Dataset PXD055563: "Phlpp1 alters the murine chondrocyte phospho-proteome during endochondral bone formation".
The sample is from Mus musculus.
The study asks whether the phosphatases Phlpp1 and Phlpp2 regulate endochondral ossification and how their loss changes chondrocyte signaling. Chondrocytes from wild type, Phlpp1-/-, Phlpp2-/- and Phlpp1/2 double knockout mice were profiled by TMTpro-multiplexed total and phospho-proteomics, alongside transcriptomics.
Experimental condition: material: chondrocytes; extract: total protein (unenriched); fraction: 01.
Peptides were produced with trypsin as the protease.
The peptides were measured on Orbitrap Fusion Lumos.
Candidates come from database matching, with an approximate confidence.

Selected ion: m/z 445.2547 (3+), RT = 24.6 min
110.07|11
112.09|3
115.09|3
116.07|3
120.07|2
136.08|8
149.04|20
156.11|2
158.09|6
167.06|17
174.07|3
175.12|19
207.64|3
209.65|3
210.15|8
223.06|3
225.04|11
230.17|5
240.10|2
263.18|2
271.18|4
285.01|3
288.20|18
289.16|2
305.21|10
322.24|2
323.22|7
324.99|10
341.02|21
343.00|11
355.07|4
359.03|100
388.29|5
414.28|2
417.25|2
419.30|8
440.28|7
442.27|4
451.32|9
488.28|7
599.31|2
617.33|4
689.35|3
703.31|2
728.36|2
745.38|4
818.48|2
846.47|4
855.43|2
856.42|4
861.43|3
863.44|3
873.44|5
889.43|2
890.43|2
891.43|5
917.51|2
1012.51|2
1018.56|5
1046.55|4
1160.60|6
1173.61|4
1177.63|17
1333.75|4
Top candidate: [+304.2071]-RQQEAELR
Confidence in the match: 99%
Mods: a TMTpro tag on the N-terminus
Cleavages seen: 7 of 7
Protein's organism: Mus musculus
Annotated peaks: 175.12 [y1]; 288.20 [y2]; 305.21 [cleaved tag]; 488.28 [y4]; 158.09 [y1-17]; 873.44 [y7]; 1018.56 [a6]; 271.18 [y2-17]; 745.38 [y6]; 1046.55 [b6]; 1333.75 [parent]; 617.33 [y5]; 846.47 [b4]; 856.42 [y7-17]; 112.09 [imm R-17]; 728.36 [y6-17]; 917.51 [b5]; 818.48 [a4]; 599.31 [y5-18]; 417.25 [y3]; 855.43 [y7-18]